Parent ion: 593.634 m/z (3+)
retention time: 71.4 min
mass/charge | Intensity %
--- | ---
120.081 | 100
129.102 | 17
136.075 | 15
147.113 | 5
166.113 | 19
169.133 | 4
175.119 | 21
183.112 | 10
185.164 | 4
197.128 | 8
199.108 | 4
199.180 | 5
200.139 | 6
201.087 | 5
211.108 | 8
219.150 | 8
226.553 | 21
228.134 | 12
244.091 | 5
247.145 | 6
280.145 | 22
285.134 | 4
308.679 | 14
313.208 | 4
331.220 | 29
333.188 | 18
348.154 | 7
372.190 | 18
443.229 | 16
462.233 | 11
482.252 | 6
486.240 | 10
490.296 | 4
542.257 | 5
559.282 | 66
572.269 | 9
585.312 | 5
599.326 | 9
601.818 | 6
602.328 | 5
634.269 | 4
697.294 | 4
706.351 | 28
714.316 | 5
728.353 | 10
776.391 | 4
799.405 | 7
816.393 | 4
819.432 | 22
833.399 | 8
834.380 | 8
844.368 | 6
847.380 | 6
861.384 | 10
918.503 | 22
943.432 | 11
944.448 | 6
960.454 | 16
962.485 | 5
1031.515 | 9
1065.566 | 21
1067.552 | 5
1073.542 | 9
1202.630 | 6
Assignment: LNEGYHFVIFPEGTR 0.50 or LNEGYHFVLFPEGTR 0.50
Fragment ions (first sequence): 120.081 imm. F, 136.075 imm. Y, 175.119 y1, 200.139 a2, 211.108 b2-NH3, 219.150 FV-CO internal, 228.134 b2, 244.091 NE internal, 247.145 FV internal, 280.145 y5^2+, 285.134 HF internal, 333.188 y3, 462.233 y4, 542.257 y5-NH3, 559.282 y5, 601.818 y10^2+, 697.294 b6-NH3, 706.351 y6, 714.316 b6, 776.391 y13^2+, 819.432 y7, 833.399 y14^2+, 844.368 b7-NH3, 861.384 b7, 918.503 y8, 943.432 b8-NH3, 960.454 b8, 1065.566 y9, 1073.542 b9, 1202.630 y10

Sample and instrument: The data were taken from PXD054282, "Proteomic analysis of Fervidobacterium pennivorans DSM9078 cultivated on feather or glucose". The material is from Fervidobacterium pennivorans DSM 9078. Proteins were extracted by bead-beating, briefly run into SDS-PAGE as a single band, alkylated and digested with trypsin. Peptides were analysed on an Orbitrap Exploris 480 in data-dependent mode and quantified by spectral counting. Sample details: strain: DSM 9078; genome: CP003260. Digestion of the proteins employed trypsin. For these measurements the instrument was Orbitrap Exploris 480.